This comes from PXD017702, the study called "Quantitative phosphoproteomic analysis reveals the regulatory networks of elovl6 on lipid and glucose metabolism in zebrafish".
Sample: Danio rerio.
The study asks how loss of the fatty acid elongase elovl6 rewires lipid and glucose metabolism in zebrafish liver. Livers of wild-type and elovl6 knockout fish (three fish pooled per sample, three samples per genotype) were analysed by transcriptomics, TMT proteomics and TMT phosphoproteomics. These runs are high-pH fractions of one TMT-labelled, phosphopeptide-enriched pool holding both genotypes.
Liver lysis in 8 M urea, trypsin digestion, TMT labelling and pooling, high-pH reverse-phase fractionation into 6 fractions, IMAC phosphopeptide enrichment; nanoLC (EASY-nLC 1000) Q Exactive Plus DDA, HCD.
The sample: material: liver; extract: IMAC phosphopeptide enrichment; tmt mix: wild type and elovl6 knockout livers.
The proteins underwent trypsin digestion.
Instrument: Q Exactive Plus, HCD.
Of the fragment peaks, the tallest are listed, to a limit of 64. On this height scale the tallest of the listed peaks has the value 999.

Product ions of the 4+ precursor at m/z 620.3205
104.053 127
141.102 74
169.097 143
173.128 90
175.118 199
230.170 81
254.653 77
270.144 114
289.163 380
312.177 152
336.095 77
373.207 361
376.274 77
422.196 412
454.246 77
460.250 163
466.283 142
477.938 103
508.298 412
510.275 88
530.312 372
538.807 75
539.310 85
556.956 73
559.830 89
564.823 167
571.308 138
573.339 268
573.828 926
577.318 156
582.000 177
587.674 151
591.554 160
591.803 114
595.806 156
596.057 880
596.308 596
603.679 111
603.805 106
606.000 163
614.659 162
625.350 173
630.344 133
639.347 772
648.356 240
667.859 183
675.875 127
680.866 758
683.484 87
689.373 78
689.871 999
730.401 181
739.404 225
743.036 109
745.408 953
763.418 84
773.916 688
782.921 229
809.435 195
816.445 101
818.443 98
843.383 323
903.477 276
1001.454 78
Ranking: {"[TMT6plex]-K[TMT6plex]QSEQSMTVSAPAS[Phospho]PVHR": 0.99}
Modifications: a TMT 6/10/11-plex tag on the N-terminus, a TMT 6/10/11-plex tag on K1 and phosphorylation on S14; Elemental formula: C96[13C]8H175N28[15N]2O35PS; Precursor error: +1.0 ppm; Matched intensity: 68%; Cleavages seen: 11 of 17; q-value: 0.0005; Protein: Cordon-bleu protein-like 1b (cobll1b, A0A8M6Z2T6); Location: 292-309; Protein's organism: Danio rerio; Observed mass: 2477.253 Da
Fragment matches: 104.053: immonium M | 141.102: internal AP-CO | 169.097: internal AP | 175.118: y1 | 230.170: tag ion | 254.653: y4 2+ | 289.163: y5-H3PO4 2+ | 312.177: y2 | 336.095: internal PAS[Phospho] | 373.207: y7-H3PO4 2+ | 422.196: y7 2+ | 466.283: b4 2+ | 508.298: y4 | 530.312: b5 2+ | 564.823: b6-H2O 2+ | 573.828: b6 2+ | 577.318: y5-H3PO4 | 630.344: b7-H2O 2+ | 639.347: b7 2+ | 648.356: y6-H3PO4 | 680.866: b8-H2O 2+ | 689.871: b8 2+ | 730.401: b9-H2O 2+ | 739.404: b9 2+ | 745.408: y7-H3PO4 | 773.916: b10-H2O 2+ | 782.921: b10 2+ | 809.435: b11-H2O 2+ | 816.445: y8-H3PO4 | 818.443: b11 2+ | 843.383: y7 | 903.477: y9-H3PO4 | 1001.454: y9